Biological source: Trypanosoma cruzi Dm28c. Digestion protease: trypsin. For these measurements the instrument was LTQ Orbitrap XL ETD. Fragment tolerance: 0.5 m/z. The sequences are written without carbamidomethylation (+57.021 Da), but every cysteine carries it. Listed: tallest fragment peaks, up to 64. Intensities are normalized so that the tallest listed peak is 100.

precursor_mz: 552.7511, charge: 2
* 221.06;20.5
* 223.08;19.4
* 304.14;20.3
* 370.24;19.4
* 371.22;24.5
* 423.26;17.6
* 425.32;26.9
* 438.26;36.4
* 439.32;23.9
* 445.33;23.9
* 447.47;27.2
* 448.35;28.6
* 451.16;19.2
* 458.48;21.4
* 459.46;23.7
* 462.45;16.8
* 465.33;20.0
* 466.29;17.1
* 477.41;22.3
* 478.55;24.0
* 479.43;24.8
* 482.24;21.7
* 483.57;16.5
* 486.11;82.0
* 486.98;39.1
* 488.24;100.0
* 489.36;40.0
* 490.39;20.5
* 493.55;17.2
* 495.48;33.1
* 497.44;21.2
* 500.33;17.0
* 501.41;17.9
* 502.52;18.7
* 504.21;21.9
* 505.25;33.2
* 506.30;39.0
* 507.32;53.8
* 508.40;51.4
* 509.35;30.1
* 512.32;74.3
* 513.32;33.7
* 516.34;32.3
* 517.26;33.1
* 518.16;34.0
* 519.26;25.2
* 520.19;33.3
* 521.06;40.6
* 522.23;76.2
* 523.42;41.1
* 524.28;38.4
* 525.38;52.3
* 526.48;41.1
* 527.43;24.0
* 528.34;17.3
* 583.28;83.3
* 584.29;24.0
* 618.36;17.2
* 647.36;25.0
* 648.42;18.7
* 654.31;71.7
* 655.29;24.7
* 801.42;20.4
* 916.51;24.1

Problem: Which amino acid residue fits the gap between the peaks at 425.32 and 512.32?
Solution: The residue matching the gap of 87.00 is serine (S), residue mass 87.03.

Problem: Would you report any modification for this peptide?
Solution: The answer is no.

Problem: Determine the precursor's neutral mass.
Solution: That works out to 1103.488 Da: (m/z − 1.00728) × 2.

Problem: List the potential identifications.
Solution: STDFAASSYR, probability 0.99

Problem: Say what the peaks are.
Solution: b3 at 304.14 | a4 at 423.26 | y3 at 425.32 | b4 at 451.16 | b5-H2O at 504.21 | y4 at 512.32 | y4 M+1 at 513.32 | b5 at 522.23 | y5 at 583.28 | y5 M+1 at 584.29 | y6 at 654.31 | y6 M+1 at 655.29 | y7 at 801.42 | y8 at 916.51

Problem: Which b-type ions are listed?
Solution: b3, b4 and b5.